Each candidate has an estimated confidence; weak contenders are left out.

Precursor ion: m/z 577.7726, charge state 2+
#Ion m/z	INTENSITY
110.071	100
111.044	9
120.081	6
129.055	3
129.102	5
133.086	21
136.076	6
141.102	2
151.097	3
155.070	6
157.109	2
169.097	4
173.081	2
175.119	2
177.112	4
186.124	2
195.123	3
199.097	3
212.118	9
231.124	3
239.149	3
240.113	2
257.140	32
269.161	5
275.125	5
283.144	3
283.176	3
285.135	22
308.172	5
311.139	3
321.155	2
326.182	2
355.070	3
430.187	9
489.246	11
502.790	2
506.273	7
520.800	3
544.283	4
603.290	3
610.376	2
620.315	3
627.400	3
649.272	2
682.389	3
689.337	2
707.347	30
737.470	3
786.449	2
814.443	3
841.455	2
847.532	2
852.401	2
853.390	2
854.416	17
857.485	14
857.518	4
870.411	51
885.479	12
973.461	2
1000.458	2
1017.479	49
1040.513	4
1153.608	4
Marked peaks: y4 506.273, y5 620.315, y6 707.347, y7 870.411, y8 1017.479, b2 285.135, b5 649.272, b8 973.461, y2-NH3 321.155, y4-NH3 489.246, y5-NH3 603.290, y6-H2O 689.337, y7-H2O 852.401, y7-NH3 853.390, y8-NH3 1000.458, b3-H2O 430.187, a2 257.140, int PA-CO 141.102, int PA 169.097, int FY-CO 283.144, int FY 311.139, imm H 110.071, imm F 120.081, imm Y 136.076
Interpretation: HFYSNPARY
Probability correct: 99%
Chemical formula: C54H71N15O14 | Monoisotopic mass: 1153.5305 Da | Precursor error: +0.1 ppm | Matched intensity: 65% | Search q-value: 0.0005 | Protein: F-box only protein 11 (FBXO11, Q86XK2) | Position in protein: 252-260 | Taxon: Homo sapiens | Measured neutral mass: 1153.531 Da

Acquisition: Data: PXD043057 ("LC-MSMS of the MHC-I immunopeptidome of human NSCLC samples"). The material is from Homo sapiens. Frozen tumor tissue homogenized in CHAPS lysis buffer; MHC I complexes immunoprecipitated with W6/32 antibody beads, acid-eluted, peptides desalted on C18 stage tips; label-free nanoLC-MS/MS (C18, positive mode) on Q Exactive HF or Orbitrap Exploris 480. Sample conditions: material: lung tumor tissue; clinical group: non-small cell lung carcinoma; extract: MHC class I immunoprecipitation (W6/32), eluted peptides. These are peptides measured without any protease digest.